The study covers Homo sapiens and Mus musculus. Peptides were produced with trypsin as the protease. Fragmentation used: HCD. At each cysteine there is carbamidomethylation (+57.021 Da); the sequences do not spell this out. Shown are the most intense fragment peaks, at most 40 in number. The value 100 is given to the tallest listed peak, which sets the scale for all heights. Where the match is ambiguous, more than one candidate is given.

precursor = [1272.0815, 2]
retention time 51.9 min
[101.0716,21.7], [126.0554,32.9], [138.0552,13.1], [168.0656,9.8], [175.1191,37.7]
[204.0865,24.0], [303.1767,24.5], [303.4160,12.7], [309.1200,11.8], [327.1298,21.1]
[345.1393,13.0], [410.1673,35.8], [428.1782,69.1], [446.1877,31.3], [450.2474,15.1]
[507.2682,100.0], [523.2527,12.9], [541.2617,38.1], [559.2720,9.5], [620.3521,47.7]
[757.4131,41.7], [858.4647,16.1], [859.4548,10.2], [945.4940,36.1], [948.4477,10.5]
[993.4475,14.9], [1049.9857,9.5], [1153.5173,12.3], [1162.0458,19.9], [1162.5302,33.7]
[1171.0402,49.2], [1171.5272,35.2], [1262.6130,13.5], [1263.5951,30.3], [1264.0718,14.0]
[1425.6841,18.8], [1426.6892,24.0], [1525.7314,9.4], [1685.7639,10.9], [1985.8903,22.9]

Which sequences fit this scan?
{"ESQTIGDQCVYN(hexnac)STHLGFQR": "90%"}

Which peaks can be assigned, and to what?
- y1 +R, 175.1191
- y2 +Q, 303.1767
- y3 +F, 450.2474
- y4 +G, 507.2682
- y5 +L, 620.3521
- y6 +H, 757.4131
- y7 +T, 858.4647
- y8 +S, 945.4940
- y9 +N(hexnac), 1262.6130
- y10 +Y, 1425.6841
- b3 +ESQ, 345.1393
- b4 +T, 446.1877
- b5 +I, 559.2720
- b3-H2O, 327.1298
- b4-H2O, 428.1782
- b5-H2O, 541.2617
- Q immonium, 101.0716
- y10 isotope, 1426.6892

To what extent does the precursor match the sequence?
Taking 1272.0770 as the calculated m/z, the error equals +3.5 ppm.

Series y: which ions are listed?
y1, y2, y3, y4, y5, y6, y7, y8, y9 and y10.